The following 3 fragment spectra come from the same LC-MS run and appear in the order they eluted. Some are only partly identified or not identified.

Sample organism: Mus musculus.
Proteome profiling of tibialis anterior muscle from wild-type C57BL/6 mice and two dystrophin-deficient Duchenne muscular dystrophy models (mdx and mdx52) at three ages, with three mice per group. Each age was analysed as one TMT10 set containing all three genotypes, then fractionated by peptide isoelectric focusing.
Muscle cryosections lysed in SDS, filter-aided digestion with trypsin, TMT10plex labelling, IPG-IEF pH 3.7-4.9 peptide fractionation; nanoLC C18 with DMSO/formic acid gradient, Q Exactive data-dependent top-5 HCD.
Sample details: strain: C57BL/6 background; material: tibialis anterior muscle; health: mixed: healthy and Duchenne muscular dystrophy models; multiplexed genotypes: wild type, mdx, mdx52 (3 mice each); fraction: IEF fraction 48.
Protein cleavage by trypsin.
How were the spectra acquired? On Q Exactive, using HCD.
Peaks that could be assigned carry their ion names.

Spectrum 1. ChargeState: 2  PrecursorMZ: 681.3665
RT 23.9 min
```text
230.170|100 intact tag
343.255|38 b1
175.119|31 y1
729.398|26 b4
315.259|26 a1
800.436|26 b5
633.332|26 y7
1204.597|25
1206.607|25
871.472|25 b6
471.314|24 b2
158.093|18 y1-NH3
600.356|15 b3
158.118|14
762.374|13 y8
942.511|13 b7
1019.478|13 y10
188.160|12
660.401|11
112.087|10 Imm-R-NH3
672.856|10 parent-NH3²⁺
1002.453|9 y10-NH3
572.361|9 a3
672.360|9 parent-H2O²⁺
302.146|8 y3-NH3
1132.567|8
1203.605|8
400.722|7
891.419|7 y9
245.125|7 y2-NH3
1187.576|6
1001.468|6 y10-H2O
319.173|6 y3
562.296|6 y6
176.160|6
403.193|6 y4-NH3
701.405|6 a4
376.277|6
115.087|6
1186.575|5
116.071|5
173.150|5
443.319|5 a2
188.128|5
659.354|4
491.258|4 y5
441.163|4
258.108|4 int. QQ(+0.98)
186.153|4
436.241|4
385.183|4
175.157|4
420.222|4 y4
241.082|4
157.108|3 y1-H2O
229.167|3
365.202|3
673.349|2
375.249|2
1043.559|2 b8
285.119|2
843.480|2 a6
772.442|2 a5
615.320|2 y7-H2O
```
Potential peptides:
#1 (+229.16)-LQQ(+0.98)EAAATGSR (near certain, 99%)
Matched intensity: 73%
Order not fixed by the main ion series: G9-S10

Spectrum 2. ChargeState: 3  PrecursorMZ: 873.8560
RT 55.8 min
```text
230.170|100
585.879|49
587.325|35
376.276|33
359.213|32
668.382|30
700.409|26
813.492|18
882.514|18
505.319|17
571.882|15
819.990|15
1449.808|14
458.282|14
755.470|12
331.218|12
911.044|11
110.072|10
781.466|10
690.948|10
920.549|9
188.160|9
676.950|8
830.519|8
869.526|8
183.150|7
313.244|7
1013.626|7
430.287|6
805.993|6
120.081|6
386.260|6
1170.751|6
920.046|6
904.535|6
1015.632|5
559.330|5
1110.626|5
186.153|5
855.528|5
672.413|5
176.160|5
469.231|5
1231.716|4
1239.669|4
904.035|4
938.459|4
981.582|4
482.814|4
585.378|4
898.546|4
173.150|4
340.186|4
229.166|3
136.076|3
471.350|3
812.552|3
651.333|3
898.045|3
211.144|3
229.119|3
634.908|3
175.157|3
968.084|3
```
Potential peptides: unidentified

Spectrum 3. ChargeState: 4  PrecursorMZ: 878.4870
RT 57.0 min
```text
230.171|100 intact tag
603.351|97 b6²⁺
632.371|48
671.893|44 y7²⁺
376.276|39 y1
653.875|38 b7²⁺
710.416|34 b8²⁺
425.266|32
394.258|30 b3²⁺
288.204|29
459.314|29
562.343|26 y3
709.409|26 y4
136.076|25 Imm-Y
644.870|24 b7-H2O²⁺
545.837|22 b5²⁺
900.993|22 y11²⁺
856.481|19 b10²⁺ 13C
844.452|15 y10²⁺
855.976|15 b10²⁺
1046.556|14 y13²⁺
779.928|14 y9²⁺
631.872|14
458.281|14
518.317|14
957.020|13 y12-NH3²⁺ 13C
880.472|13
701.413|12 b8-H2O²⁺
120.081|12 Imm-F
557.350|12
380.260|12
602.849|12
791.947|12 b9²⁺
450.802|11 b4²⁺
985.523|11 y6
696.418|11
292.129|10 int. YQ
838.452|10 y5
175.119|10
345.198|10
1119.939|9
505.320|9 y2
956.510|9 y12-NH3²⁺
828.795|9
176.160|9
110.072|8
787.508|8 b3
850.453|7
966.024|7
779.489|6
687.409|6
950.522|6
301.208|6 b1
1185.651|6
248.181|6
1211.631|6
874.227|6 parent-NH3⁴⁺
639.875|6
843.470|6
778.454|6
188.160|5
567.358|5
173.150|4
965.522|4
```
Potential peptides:
#1 (+229.16)-AK(+229.16)ELW(+3.99)DTLYQLETDK(+229.16)FEFGEK(+229.16) (very likely, 90%)
Matched intensity: 66%
Order not fixed by the main ion series: K2-E3, T13-D14